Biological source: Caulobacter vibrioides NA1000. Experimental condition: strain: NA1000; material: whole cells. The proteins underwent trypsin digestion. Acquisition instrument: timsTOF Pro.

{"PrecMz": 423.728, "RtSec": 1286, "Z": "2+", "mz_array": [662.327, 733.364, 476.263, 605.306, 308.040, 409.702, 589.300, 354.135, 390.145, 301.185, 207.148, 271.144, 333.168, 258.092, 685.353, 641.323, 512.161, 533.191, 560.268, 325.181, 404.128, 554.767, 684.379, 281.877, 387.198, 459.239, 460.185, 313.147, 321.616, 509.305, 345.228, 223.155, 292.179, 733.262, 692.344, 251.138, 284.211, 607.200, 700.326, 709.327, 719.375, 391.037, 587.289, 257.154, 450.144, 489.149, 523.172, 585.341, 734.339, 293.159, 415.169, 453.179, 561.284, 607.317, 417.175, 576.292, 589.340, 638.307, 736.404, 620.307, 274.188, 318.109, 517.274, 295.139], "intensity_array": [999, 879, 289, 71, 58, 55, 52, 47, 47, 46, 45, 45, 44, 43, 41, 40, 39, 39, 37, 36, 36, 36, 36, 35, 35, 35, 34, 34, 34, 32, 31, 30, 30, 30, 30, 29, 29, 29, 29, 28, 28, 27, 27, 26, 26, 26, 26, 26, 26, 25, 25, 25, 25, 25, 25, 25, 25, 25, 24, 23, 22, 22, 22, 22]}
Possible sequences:
1) LAGEMAVR (confidence 99%)
Elemental formula: C35H63N11O11S
Backbone bonds with an ion: 6 of 7
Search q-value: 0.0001
Species: Caulobacter vibrioides
Neutral mass: 845.441 Da
Residues the ladder does not order: V7-R8
Peak identities: 274.19 [y(2)+], 318.11 [int(GEM)], 345.23 [y(3)+], 459.24 [y(4)-NH3+], 476.26 [y(4)+], 605.31 [y(5)+], 662.33 [y(6)+], 733.36 [y(7)+]